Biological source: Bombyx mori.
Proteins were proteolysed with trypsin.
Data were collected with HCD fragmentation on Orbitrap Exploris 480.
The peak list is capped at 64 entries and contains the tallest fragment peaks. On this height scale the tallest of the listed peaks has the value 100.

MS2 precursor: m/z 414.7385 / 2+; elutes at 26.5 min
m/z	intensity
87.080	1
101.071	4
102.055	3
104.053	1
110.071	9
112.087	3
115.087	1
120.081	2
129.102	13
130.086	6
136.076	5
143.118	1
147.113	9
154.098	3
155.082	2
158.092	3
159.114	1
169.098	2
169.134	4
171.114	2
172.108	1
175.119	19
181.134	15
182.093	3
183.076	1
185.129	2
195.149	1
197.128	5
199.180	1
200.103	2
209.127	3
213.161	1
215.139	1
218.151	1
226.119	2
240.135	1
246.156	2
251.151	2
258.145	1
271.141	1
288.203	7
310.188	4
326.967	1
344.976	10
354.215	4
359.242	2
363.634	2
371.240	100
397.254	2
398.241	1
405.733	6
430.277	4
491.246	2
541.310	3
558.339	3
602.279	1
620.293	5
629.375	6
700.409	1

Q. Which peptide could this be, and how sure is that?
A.
- QAAQALAR | 99%

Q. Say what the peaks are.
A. 175.119 y(1), 246.156 y(2), 359.242 y(3), 430.277 y(4), 558.339 y(5), 629.375 y(6), 700.409 y(7), 200.103 b(2), 271.141 b(3), 158.092 y(1)-NH3, 541.310 y(5)-NH3, 182.093 b(2)-H2O, 183.076 b(2)-NH3, 101.071 a(1), 172.108 a(2), 405.733 p-H2O^2, 112.087 imm R-NH3